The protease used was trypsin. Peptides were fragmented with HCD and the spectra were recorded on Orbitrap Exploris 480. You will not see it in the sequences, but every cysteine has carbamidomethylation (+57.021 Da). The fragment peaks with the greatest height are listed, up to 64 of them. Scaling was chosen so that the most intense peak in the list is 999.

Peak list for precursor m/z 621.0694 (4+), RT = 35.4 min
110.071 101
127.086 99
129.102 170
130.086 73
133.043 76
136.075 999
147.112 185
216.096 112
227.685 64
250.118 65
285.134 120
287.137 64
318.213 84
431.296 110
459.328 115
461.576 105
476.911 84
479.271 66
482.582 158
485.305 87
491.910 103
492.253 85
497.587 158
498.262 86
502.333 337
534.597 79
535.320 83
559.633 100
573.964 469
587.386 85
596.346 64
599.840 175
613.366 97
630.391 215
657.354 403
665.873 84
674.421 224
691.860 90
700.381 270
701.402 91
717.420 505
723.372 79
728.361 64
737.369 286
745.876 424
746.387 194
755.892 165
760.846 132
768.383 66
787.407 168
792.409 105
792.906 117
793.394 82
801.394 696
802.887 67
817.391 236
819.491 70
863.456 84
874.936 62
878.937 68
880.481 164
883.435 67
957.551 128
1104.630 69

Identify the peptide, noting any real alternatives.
{"KPLMVIHHLEDCQYSQALK(carb)K": 0.90}

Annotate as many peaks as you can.
110.071 → imm(H)
129.102 → y1-H2O
130.086 → y1-NH3
133.043 → imm(C(cam))
136.075 → imm(Y)
147.112 → y1
216.096 → internal SQ
287.137 → internal SQA
318.213 → y2
431.296 → y3
485.305 → y4-NH3
491.910 → b12+++
502.333 → y4
534.597 → b13+++
535.320 → b9++
599.840 → b10++
613.366 → y5-NH3
630.391 → y5
657.354 → b11++
717.420 → y6
728.361 → b12-H2O++
737.369 → b12++
801.394 → b13++
819.491 → b7
863.456 → y7-NH3
880.481 → y7

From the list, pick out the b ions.
b7, b9, b10, b11, b12 and b13.

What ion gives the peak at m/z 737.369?
The m/z 737.369 peak is b12++, meaning the first 12 residues (KPLMVIHHLEDC), charge 2+.

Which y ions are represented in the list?
y1, y2, y3, y4, y5, y6 and y7.

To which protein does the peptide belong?
Anterior gradient protein 3 (AGR3, Q8TD06), residues 60 to 79.